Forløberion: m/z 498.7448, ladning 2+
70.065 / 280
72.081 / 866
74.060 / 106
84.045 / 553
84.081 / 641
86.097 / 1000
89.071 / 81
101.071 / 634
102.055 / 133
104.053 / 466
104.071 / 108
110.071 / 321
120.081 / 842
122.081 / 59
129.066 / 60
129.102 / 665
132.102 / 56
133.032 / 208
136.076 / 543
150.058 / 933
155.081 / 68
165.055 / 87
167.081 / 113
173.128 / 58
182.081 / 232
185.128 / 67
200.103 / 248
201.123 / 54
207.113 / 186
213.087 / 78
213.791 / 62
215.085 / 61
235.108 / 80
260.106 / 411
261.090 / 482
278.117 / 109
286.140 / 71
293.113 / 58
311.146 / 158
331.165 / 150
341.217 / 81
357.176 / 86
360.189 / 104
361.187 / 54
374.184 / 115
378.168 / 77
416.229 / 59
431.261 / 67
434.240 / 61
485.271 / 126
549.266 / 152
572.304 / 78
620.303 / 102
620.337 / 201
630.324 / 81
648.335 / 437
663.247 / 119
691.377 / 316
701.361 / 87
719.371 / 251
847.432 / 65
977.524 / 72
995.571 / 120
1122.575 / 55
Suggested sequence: FSKADVAQM
Match confidence: secure, 99%
Modifications: none
Molecular formula: C43H69N11O14S
Monoisotopic mass: 995.4746 Da
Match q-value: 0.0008
Protein's organism: Homo sapiens
Order not fixed by the main ion series: F1-S2, K3-A4
Assignments: 72.081 (V immonium), 84.045 (Q-NH3 immonium), 84.081 (K-NH3 immonium), 101.071 (Q immonium), 104.053 (M immonium), 120.081 (F immonium), 150.058 (y(1)+), 207.113 (a(2)+), 235.108 (b(2)+), 260.106 (y(2)-H2O+), 261.090 (y(2)-NH3+), 278.117 (y(2)+), 286.140 (ADV internal), 357.176 (ADVA internal), 360.189 (b(7)++), 416.229 (b(4)-H2O+), 434.240 (b(4)+), 549.266 (b(5)+), 620.337 (a(6)+), 630.324 (b(6)-H2O+), 648.335 (b(6)+), 691.377 (a(7)+), 701.361 (b(7)-H2O+), 719.371 (b(7)+), 847.432 (b(8)+)

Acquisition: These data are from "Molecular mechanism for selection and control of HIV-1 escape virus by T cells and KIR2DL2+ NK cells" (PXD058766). Species in the dataset: Homo sapiens and Human immunodeficiency virus 1. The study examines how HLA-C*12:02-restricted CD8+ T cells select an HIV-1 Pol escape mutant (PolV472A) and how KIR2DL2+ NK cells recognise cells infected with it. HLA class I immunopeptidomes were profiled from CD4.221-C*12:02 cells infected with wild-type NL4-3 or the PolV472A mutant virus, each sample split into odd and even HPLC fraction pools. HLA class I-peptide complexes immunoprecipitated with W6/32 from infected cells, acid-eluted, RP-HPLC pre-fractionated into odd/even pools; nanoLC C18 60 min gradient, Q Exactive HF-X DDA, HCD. Recorded for this sample: strain: CD4.221-C*12:02; material: B lymphoblastoid cells; treatment: HIV-1 NL4-3 PolV472A infection; genotype: virus Pol V472A mutant; time: 3 days post infection; extract: HLA class I peptides (W6/32 immunoprecipitation); fraction: odd fraction pool. Note that the peptides were measured with no protease digestion.